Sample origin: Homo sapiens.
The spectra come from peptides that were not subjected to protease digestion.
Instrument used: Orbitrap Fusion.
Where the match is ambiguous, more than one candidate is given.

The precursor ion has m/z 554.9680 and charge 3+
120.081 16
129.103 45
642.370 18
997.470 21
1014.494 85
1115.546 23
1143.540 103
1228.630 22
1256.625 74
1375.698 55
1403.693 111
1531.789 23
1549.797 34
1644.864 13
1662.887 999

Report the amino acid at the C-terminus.
It is leucine or isoleucine (L/I).

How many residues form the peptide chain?
13 residues in total.

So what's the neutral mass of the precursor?
1661.882 Da, i.e. (m/z − 1.00728) × 3.

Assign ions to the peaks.
precursor 1662.887 | b11 1403.693 | b9 1143.540 | b8 1014.494 | b10 1256.625 | a11 1375.698 | b12 1531.789 | a9 1115.546 | a10 1228.630 | b8-NH3 997.470 | b5 642.370 | F immonium 120.081

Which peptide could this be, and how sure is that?
RTLRDQEDEIFKL 99%